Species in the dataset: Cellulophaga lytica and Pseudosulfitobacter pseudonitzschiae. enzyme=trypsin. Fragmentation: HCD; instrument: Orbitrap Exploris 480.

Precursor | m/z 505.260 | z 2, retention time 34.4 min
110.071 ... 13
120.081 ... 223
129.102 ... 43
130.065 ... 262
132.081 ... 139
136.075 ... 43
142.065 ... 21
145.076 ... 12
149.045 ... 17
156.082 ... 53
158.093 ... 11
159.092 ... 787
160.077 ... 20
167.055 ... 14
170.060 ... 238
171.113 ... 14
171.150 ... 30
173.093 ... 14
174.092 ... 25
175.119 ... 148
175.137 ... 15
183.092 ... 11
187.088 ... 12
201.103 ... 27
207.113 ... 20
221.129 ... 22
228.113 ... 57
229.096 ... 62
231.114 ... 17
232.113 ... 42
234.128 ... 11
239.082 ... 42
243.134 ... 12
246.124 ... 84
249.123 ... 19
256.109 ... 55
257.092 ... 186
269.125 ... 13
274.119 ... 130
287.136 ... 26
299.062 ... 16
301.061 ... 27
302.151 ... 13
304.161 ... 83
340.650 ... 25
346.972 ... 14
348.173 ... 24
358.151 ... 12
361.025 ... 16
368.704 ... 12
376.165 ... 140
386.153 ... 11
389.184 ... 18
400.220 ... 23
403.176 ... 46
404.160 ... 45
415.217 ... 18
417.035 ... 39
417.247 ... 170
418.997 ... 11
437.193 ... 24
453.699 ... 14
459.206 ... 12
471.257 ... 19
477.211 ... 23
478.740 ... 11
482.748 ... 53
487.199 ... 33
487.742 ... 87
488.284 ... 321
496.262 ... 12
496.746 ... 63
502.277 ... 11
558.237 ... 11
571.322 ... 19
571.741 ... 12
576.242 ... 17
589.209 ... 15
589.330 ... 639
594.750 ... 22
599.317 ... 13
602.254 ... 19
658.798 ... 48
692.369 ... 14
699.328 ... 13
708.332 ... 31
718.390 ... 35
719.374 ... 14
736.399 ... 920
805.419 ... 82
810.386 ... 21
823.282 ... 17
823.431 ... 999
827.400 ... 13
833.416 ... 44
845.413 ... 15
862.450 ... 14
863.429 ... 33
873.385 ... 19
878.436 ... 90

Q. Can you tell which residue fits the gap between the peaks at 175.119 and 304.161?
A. That is a gap of 129.042, so it matches glutamate (E) (residue mass 129.043).

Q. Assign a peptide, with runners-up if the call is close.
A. WSFTALER
Confidence: 0.99

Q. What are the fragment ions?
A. 120.081 = F immonium; 158.093 = y1-NH3; 159.092 = W immonium; 173.093 = int(TA); 175.119 = y1; 221.129 = int(FT-CO); 231.114 = int(FT-H2O); 243.134 = int(LE); 246.124 = a2; 249.123 = int(FT); 256.109 = b2-H2O; 274.119 = b2; 287.136 = y2-NH3; 304.161 = y2; 368.704 = y6^2; 400.220 = y3-NH3; 403.176 = b3-H2O; 415.217 = int(TALE); 417.247 = y3; 471.257 = y4-NH3; 488.284 = y4; 496.746 = precursor-NH3^2; 571.322 = y5-H2O; 589.330 = y5; 718.390 = y6-H2O; 719.374 = y6-NH3; 736.399 = y6; 805.419 = y7-H2O; 823.431 = y7

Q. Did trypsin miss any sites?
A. No, none.

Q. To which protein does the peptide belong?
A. SnoaL-like domain-containing protein (Celly_1572, F0R9R4, Cellulophaga lytica), residues 81 to 88.

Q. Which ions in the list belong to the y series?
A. y1, y2, y3, y4, y5, y6 and y7.

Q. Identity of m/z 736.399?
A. It is y6 at m/z 736.399: the last 6 residues (FTALER), charge 1+.